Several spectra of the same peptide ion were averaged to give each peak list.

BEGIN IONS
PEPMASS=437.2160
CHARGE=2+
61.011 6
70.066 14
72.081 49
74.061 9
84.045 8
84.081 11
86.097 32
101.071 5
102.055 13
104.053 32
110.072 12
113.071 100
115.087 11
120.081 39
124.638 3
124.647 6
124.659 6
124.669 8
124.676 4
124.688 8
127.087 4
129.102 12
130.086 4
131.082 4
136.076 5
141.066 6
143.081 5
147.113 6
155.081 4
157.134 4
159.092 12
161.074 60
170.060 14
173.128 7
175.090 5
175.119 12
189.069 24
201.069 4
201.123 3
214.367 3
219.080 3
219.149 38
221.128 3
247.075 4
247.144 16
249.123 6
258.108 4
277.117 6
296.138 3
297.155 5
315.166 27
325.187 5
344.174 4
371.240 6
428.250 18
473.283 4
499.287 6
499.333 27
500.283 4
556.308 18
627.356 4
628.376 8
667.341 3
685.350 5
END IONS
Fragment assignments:
- 175.119: y1+
- 473.283: y4+
- 627.356: y6+
- 247.075: b2+
- 219.080: a2+
- 70.066: P immonium
- 86.097: L/I immonium
- 104.053: M immonium
Top hit: MDGPANLR (90%)
PTMs: none | Formula: C35H60N12O12S | Monoisotopic mass: 872.4174 Da | Bond coverage: 3 of 7 | Species: Escherichia coli

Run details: The sample comes from Escherichia coli. Fragmentation type: HCD.